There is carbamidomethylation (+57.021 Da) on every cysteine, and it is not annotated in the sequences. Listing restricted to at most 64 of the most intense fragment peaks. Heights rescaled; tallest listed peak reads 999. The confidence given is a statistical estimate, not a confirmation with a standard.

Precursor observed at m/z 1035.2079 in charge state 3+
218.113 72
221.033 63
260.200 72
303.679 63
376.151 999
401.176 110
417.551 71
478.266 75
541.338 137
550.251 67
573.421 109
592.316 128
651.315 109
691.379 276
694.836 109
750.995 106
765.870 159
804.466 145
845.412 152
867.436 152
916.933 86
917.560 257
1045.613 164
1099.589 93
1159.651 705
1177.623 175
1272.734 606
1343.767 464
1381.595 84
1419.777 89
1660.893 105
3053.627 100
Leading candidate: AAPYDPHGVAVVHESMVALNQIIVNSMIK
ID confidence: fairly high, 90%
Mods: none
Formula: C138H223N37O40S2
Calculated monoisotopic mass: 3102.5994 Da
Intensity explained: 71%
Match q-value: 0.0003
From protein: Isopentenyl phosphate kinase (NVIE_008070, A0A060HED0)
Protein positions: 65-93
Species: Nitrososphaera viennensis
Neutral mass: 3102.602 Da
Residues the ladder does not order: A1-V12, H13-E14, M16-V17, S26-M27, I28-K29
Matched peaks: 376.151 (int. PYD); 1159.651 (y10); 1272.734 (y11); 1343.767 (y12); 691.379 (y6); 917.560 (y8); 1177.623 (b12); 1045.613 (y9); 765.870 (b15(2+)); 804.466 (y7); 592.316 (y5); 1660.893 (y15); 478.266 (y4); 260.200 (y2)

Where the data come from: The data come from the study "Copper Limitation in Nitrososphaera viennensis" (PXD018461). Sample organism: Nitrososphaera viennensis EN76. Conditions of this sample: strain: EN76; material: cells; treatment: copper limitation (TETA chelator); time: 13 days; extract: TRIzol protein extract. Protease for the digest: trypsin. Data acquired on Q Exactive Plus. Multiply charged fragments may be listed at their singly charged m/z, since the data were charge-deconvoluted.